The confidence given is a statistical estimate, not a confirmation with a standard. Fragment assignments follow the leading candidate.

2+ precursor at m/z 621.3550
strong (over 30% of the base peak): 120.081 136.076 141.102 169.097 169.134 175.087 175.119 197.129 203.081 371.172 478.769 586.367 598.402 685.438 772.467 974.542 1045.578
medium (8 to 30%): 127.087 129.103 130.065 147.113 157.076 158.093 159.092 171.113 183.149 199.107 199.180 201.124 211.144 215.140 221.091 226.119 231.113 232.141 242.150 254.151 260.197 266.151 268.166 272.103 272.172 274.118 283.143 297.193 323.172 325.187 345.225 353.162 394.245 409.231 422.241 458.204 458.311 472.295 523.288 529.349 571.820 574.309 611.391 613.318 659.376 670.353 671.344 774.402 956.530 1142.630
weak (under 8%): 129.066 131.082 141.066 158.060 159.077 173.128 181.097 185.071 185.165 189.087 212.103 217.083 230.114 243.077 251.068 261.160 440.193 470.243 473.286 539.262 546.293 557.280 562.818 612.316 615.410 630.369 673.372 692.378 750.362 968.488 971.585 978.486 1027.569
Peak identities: 772.467 y8 | 586.367 y6 | 1045.578 y10 | 175.119 y1 | 974.542 y9 | 197.129 b2 | 141.102 PA-CO internal | 685.438 y7 | 169.097 PA internal | 371.172 PAW(+15.99) internal | 169.134 a2 | 478.769 y9-H2O^2 | 956.530 y9-H2O | 171.113 IG internal | 232.141 y2 | 268.166 b3 | 159.092 W immonium | 571.820 y11^2 | 1142.630 y11 | 158.093 y1-NH3 | 345.225 y3 | 529.349 y5 | 458.311 y4 | 242.150 GAL internal | 458.204 PAW(+15.99)S internal | 523.288 y10^2 | 274.118 AW(+15.99) internal | 1027.569 y10-H2O | 470.243 b4 | 129.066 GA internal | 539.262 b5-H2O | 562.818 y11-H2O^2
Suggested sequence: VPAW(+15.99)SVGALIGR
How sure: good
Mods: oxidation on W4
Precursor mass error: +2.1 ppm
Bond coverage: 11 of 11
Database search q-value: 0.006

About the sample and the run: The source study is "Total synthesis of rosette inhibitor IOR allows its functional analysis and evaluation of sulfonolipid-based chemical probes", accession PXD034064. Proteins were proteolysed with trypsin.